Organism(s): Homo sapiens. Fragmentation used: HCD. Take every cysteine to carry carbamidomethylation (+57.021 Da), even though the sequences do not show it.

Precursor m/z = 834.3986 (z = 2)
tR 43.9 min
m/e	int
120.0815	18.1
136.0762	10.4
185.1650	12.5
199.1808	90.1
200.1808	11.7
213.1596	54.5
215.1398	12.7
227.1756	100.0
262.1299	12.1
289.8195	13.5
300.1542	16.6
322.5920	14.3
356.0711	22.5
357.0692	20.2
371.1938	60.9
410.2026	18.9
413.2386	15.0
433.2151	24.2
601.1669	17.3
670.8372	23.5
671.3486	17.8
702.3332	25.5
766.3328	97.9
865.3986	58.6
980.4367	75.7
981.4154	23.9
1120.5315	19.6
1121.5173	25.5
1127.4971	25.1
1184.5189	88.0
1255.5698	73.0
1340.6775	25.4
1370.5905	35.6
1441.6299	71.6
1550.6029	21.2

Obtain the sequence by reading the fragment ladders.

The precursor m/z of 834.3986 at charge 2+ translates to a neutral mass of 1666.783 Da.

For the y series, read from the C-terminus and start from water plus a proton (19.018):
y? 433.2151: +414.1973 = a stretch of undetermined residues
y? 766.3328: +333.1177 = maybe M(+15.99) + W; order not shown
y? 865.3986: +99.0658 = V
y? 980.4367: +115.0381 = D
y? 1127.4971: +147.0604 = F
y? 1184.5189: +57.0218 = G
y? 1255.5698: +71.0509 = A
y? 1370.5905: +115.0207 = D
y? 1441.6299: +71.0394 = A
From the final y ion to the full peptide (MH+): 226.16 = possibly L/I + L/I

b ions, from the N-terminus, starting at a proton (1.007):
b2 227.1756: +226.1683 = possibly L/I + L/I
b? 413.2386: +186.0630 = maybe W, or A + D, or E + G; order not shown

From these steps alone: {226.1683}ADAGFDV{333.1177}{414.1973}.

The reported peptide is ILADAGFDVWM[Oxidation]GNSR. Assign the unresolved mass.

The gap of 226.1683 is IL, calculated 226.168.
The gap of 333.1177 is WM[Oxidation], calculated 333.115.
The gap of 414.1973 is GNSR, calculated 414.198.
Total: 1666.777 Da calculated, 1666.783 Da from the precursor.

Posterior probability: 99%
Identified fragments:
ion	m/z
b2	227.18
y6	766.33
a2	199.18
y10	1184.52
y8	980.44
y11	1255.57
y13	1441.63
internal LADA	371.19
y7	865.40
y12	1370.59
y6-CH4SO	702.33
y9	1127.50
y4	433.22
imm F	120.08
internal LAD	300.15
b4	413.24